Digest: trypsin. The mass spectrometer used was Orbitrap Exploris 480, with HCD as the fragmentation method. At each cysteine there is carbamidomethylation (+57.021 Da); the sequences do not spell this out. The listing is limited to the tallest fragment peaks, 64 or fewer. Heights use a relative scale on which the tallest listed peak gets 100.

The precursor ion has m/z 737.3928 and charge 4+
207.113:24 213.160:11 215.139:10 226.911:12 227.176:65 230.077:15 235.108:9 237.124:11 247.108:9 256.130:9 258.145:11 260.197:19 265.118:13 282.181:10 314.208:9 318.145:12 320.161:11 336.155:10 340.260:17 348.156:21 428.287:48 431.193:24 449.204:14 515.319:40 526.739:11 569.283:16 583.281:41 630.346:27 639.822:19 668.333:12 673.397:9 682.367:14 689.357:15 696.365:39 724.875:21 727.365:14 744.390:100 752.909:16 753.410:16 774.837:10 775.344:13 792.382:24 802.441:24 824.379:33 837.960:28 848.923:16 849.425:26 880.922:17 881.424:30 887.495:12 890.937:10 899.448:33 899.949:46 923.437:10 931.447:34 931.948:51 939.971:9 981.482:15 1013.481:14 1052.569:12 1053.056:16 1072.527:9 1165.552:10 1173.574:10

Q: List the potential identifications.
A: LIIVEGCQRQGHIVAVTGDGVNDSPALK
Probability correct: 99%
Alternative assignments: none

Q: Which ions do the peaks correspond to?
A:
b2	227.176
internal-GDG	230.077
internal-SPA	256.130
internal-VTG	258.145
y2	260.197
internal-PAL	282.181
y3-NH3	314.208
b3	340.260
y4	428.287
y5	515.319
y6	630.346
b12²⁺	696.365
y7-NH3	727.365
y7	744.390
b13²⁺	752.909
b13²⁺+i	753.410
b14²⁺	802.441
b15²⁺	837.960
b16²⁺	887.495
y11	1072.527
y12	1173.574